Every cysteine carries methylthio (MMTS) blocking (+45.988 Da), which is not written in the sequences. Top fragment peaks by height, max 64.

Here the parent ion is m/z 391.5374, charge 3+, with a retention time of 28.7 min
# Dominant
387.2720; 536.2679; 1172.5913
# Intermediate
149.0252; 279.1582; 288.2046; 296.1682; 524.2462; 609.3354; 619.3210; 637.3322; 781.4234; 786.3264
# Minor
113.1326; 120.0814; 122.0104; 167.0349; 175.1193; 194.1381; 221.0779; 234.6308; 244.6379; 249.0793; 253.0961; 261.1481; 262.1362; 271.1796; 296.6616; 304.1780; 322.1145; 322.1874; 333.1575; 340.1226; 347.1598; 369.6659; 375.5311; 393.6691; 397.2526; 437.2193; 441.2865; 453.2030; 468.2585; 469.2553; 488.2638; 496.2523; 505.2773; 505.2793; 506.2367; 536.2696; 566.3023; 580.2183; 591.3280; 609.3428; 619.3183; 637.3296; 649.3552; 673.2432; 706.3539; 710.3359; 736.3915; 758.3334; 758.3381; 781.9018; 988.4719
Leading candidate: ALHDSLCVIR 0.99
Mods: only the fixed ones
Explained intensity: 69%
Backbone bonds with an ion: 8 of 9
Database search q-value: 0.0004
Protein match: T-complex protein 1 subunit delta (Tb10.70.7050, Q38CD4)
Protein positions: 399-408
Observed mass: 1171.590 Da
Residues the ladder does not order: A1-L2
Labelled peaks: 175.1193 (y_1) | 288.2046 (y_2) | 387.2720 (y_3) | 194.1381 (y_3 2+) | 536.2679 (y_4) | 649.3552 (y_5) | 736.3915 (y_6) | 988.4719 (y_8) | 322.1874 (b_3) | 437.2193 (b_4) | 524.2462 (b_5) | 637.3296 (b_6) | 786.3264 (b_7) | 393.6691 (b_7 2+) | 271.1796 (y_2-NH3) | 304.1780 (b_3-H2O) | 506.2367 (b_5-H2O) | 619.3210 (b_6-H2O) | 496.2523 (a_5) | 609.3354 (a_6) | 758.3334 (a_7) | 1172.5913 (prec) | 253.0961 (int. HD) | 322.1145 (int. HDS-H2O) | 340.1226 (int. HDS) | 453.2030 (int. LHDS)

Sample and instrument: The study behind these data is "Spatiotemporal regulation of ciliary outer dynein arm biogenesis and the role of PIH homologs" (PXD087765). This one is from Trypanosoma brucei. Experimental condition: genotype: PIH1D1 RNAi knockdown. Proteolysis: trypsin. Which instrument? TripleTOF 5600.